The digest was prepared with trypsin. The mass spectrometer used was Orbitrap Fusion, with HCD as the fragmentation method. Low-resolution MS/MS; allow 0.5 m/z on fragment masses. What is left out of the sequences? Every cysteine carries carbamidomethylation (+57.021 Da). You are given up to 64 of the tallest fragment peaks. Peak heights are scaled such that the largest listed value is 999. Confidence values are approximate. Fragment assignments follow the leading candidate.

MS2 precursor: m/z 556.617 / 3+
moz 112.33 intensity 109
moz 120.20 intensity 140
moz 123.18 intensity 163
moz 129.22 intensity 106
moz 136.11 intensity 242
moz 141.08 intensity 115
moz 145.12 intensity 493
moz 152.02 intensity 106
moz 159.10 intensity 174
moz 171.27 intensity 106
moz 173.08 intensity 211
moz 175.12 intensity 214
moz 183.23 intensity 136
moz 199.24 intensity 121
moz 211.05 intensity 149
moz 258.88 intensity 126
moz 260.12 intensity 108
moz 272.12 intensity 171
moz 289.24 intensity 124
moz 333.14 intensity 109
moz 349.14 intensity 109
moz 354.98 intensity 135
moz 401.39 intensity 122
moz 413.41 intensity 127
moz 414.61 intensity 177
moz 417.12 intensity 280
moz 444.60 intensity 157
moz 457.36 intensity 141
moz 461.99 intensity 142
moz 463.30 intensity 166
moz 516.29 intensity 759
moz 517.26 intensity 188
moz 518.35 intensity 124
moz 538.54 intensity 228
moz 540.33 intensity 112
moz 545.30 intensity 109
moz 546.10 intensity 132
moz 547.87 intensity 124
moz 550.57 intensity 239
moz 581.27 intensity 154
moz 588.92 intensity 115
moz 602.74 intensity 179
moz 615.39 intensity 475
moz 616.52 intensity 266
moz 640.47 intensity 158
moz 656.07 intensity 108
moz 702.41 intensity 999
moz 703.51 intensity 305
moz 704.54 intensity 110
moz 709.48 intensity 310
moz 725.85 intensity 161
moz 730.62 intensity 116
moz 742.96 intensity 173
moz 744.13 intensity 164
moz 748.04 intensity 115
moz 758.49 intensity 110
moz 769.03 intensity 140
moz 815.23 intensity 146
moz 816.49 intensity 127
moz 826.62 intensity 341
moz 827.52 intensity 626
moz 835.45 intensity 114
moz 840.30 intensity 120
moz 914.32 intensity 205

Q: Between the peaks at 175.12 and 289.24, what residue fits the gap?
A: Taking the difference yields 114.12, in agreement with asparagine (N), residue mass 114.04.

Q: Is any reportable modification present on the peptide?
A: No modification to report.

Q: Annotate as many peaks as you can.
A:
- 120.20: Imm-F
- 145.12: a2
- 173.08: b2
- 175.12: y1
- 272.12: y2-NH3
- 289.24: y2
- 417.12: y3
- 516.29: y4
- 517.26: y4 M+1
- 615.39: y5
- 702.41: y6
- 703.51: y6 M+1

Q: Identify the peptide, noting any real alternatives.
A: TASSTFGSNLSVVQNR - 99%

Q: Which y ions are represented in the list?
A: y1, y2, y3, y4, y5 and y6.

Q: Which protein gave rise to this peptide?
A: Flagellin (BK022_22725, A0A1S1NW40), residues 325 to 340 (other genes whose proteins hold it: 2).

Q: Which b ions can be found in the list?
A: b2.

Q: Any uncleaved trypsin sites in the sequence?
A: None were missed.